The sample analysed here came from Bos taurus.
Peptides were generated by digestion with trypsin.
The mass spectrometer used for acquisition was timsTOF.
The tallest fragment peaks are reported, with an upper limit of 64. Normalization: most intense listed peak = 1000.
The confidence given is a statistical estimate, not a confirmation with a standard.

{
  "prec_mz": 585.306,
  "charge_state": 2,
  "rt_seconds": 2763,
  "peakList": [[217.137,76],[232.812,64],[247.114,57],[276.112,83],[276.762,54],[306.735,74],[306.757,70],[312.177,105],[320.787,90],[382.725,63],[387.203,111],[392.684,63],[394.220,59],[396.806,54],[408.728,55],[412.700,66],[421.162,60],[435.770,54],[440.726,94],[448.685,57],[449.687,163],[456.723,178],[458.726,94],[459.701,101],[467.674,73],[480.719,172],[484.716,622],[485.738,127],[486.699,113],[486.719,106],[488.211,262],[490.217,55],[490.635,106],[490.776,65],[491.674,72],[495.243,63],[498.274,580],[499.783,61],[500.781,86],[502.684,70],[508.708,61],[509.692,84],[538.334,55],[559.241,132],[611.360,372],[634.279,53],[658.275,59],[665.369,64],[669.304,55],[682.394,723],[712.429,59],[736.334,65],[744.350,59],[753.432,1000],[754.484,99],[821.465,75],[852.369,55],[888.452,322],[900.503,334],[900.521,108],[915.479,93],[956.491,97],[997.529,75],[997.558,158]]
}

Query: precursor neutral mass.
1168.597 Da, where the mass equals 2 times (m/z − 1.00728).

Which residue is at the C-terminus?
Arginine, written R.

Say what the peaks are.
y2+ +HR: 312.177
y4+ +SV: 498.274
y5+ +L: 611.360
y6+ +A: 682.394
y7+ +A: 753.432
y8+ +F: 900.503
y9+ +P: 997.558
b5+: 488.211
b6+ +A: 559.241
y3-NH3+: 394.220
y6-NH3+: 665.369
int. PFAA: 387.203

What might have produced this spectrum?
GDPFAALSVHR
Probability: 0.99

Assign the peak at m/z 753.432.
At m/z 753.432 the ion is y7+, which denotes the last 7 residues (AALSVHR), charge 1+.

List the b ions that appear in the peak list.
b5 and b6.

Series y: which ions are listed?
y2, y4, y5, y6, y7, y8 and y9.

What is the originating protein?
N-terminal kinase-like protein (SCYL1, F1MVK2), residues 733 to 743.